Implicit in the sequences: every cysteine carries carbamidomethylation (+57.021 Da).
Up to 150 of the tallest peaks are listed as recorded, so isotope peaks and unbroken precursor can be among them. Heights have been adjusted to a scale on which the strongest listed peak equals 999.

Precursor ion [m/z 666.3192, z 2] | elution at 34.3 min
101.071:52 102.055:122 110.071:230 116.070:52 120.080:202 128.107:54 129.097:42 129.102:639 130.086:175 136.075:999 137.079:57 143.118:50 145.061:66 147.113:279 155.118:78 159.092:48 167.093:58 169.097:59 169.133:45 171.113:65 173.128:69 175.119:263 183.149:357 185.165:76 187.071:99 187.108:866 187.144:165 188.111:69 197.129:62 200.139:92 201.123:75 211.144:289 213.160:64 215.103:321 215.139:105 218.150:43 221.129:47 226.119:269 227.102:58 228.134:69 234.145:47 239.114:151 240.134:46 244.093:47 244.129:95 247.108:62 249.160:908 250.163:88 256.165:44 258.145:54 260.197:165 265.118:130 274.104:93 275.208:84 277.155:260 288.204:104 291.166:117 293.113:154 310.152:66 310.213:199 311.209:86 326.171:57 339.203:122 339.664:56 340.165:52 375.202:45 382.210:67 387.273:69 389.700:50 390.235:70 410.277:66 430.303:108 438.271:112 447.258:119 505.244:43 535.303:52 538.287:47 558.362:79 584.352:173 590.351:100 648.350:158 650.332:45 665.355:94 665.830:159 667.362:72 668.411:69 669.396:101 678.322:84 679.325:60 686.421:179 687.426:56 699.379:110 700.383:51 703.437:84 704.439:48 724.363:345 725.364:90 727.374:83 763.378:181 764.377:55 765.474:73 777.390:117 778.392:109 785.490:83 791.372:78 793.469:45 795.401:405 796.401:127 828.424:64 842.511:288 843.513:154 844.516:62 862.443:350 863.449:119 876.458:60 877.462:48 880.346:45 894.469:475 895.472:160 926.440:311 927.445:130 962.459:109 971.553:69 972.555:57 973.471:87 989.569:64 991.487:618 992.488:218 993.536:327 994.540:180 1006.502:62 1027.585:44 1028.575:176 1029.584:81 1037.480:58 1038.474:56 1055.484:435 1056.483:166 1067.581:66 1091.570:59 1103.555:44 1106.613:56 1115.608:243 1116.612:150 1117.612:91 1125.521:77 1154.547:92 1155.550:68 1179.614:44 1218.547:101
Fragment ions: 102.055 immonium E; 136.075 immonium Y; 137.079 immonium Y 13C; 175.119 y1; 249.160 a2; 250.163 a2 13C; 277.155 b2; 288.204 y2; 387.273 y3; 584.352 y5-CH4SO; 648.350 y5; 699.379 y6-CH4SO; 700.383 y6-CH4SO 13C; 763.378 y6; 764.377 y6 13C; 862.443 y7-CH4SO; 863.449 y7-CH4SO 13C; 926.440 y7; 927.445 y7 13C; 991.487 y8-CH4SO; 992.488 y8-CH4SO 13C; 1037.480 y8-H2O; 1038.474 y8-H2O 13C; 1055.484 y8; 1056.483 y8 13C; 1154.547 y9-CH4SO; 1155.550 y9-CH4SO 13C; 1218.547 y9
Hits:
  LYEYDNM(ox)VLR 99%
Theoretical neutral mass: 1330.6227 Da
Error: +0.8 ppm
Share of listed intensity explained: 31%
Observed mass: 1330.624 Da
Order not shown by the fragments: N6-M7
Probable second peptide in the scan: GAPIVVAGGYGVGSK [z=2] - 147.113 y1; 226.119 b3; 234.145 y2; 291.166 y3; 339.203 b4; 390.235 y4; 438.271 b5; 447.258 y5; 724.363 y8; 795.401 y9; 894.469 y10; 993.536 y11

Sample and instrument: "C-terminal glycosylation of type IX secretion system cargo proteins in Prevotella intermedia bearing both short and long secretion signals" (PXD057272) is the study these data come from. organism=Prevotella intermedia ATCC 25611 = DSM 20706. Sample details: strain: ATCC 25611; medium: brain-heart infusion and tryptic soy broth with hemin, vitamin K and cysteine; time: 24 h growth. Proteins were proteolysed with trypsin. Data acquired on Orbitrap Fusion Lumos.